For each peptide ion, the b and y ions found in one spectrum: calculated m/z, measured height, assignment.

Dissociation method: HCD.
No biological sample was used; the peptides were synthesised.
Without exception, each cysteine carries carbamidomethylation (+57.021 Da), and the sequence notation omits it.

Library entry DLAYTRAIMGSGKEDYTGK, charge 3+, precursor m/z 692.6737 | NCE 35
1236.604, 20 b12 / 1179.583, 20 b11
1172.525, 70 y11 / 1092.551, 40 b10
1041.485, 130 y10 / 1035.529, 60 b9
984.463, 40 y9 / 924.451, 709 y17(2+)
904.489, 170 b8 / 897.431, 100 y8
888.933, 340 y16(2+) / 840.410, 40 y7
807.401, 260 y15(2+) / 804.888, 60 b15(2+)
791.405, 200 b7 / 756.877, 30 y14(2+)
747.375, 40 b14(2+) / 720.367, 70 b6
712.315, 180 y6 / 678.827, 10 y13(2+)
586.766, 70 y11(2+) / 583.272, 170 y5
521.246, 70 y10(2+) / 492.735, 70 y9(2+)
468.245, 290 y4 / 449.219, 60 y8(2+)
420.709, 40 y7(2+) / 396.206, 40 b7(2+)
360.687, 30 b6(2+) / 305.182, 400 y3
300.155, 290 b3 / 229.118, 999 b2
204.134, 500 y2 / 147.113, 390 y1

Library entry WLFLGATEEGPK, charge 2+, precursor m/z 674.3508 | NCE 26
1161.615, 110 y11 / 1048.531, 999 y10
901.463, 480 y9 / 788.378, 809 y8
731.357, 100 y7 / 688.382, 10 b6
660.320, 90 y6 / 617.345, 10 b5
560.323, 60 b4 / 559.272, 30 y5
524.769, 50 y10(2+) / 447.239, 360 b3
300.171, 589 b2 / 244.166, 10 y2

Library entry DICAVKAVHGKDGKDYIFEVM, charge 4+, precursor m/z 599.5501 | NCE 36
1074.033, 20 b19(2+) / 1009.512, 30 b18(2+)
994.514, 20 b9 / 935.978, 50 b17(2+)
879.436, 50 b16(2+) / 857.455, 40 b8
797.904, 20 b15(2+) / 758.387, 40 b7
749.381, 20 b20(3+) / 740.390, 40 b14(2+)
716.358, 50 b19(3+) / 701.340, 30 y12(2+)
676.343, 10 b13(2+) / 673.344, 60 b18(3+)
647.832, 10 b12(2+) / 624.321, 70 b17(3+)
590.319, 20 b11(2+) / 586.626, 20 b16(3+)
559.254, 40 b5 / 526.271, 10 b10(2+)
497.761, 20 b9(2+) / 460.186, 90 b4
389.149, 100 b3 / 249.127, 230 y2
229.118, 160 b2 / 150.058, 999 y1

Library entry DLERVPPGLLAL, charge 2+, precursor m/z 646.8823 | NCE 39
1161.663, 20 b11 / 1090.625, 100 b10
1064.646, 20 y10 / 977.541, 999 b9
935.604, 10 y9 / 864.457, 719 b8
710.383, 30 b6 / 680.434, 100 y7
613.330, 210 b5 / 583.381, 20 y6
545.816, 20 b10(2+) / 514.262, 270 b4
489.274, 100 b9(2+) / 432.732, 60 b8(2+)
358.161, 10 b3 / 355.695, 40 b6(2+)
316.223, 20 y3 / 229.118, 40 b2
203.139, 290 y2 / 132.102, 200 y1

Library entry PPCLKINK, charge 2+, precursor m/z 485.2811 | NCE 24
872.502, 375 y7 / 823.449, 125 b7
436.755, 999 y7(2+) / 147.113, 250 y1

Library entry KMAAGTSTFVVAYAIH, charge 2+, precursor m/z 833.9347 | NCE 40
1164.608, 20 b12 / 1093.571, 20 b11
994.503, 100 b10 / 895.434, 90 b9
748.366, 30 b8 / 673.367, 20 y6
664.339, 20 b13(2+) / 647.318, 20 b7
574.298, 40 y5 / 560.286, 20 b6
503.261, 50 y4 / 497.755, 20 b10(2+)
459.238, 20 b5 / 448.221, 20 b9(2+)
402.217, 30 b4 / 340.198, 70 y3
331.180, 40 b3 / 269.161, 170 y2
260.143, 20 b2 / 156.077, 999 y1

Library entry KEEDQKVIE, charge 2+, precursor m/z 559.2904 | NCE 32
989.479, 247 y8 / 860.436, 222 y7
857.436, 814 b7 / 758.368, 789 b6
630.273, 284 b5 / 616.366, 99 y5
502.214, 395 b4 / 488.308, 99 y4
485.764, 493 b8(2+) / 429.222, 777 b7(2+)
387.187, 123 b3 / 379.688, 111 b6(2+)
261.145, 999 y2 / 258.145, 86 b2
148.060, 358 y1